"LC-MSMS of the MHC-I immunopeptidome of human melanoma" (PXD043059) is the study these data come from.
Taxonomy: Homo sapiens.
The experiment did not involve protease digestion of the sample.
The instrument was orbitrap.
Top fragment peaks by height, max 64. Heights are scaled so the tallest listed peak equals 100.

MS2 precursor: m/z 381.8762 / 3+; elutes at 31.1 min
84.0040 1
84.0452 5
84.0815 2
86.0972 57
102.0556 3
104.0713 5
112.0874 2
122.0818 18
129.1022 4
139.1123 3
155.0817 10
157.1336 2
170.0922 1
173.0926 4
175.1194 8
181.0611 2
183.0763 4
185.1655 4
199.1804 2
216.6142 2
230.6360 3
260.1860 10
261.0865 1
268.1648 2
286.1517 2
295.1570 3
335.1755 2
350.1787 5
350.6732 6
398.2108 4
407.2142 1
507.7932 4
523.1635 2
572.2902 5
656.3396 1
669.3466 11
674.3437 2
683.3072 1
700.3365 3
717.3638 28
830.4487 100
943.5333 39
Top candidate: EAILQERER
Probability correct: 0.99
Close rivals: none in contention
Mods: none
Elemental formula: C47H82N16O17
Error: +2.1 ppm
Cleavages seen: 7 of 8
Organism: Homo sapiens
Precursor neutral mass: 1142.607 Da
Residues whose order the peaks leave open: R7-E8
Fragment matches:
- y6, 830.4487
- imm L/I, 86.0972
- y7, 943.5333
- y5, 717.3638
- y1, 175.1194
- y5-17(2+), 350.6732
- imm E-18, 84.0452
- y5-18(2+), 350.1787
- b2-18, 183.0763
- y8(2+), 507.7932
- a2, 173.0926
- a1, 102.0556
- y3(2+), 230.6360
- y5-17, 700.3365
- y4(2+), 295.1570
- y2-18, 286.1517
- imm R-17, 112.0874
- y6-17(2+), 407.2142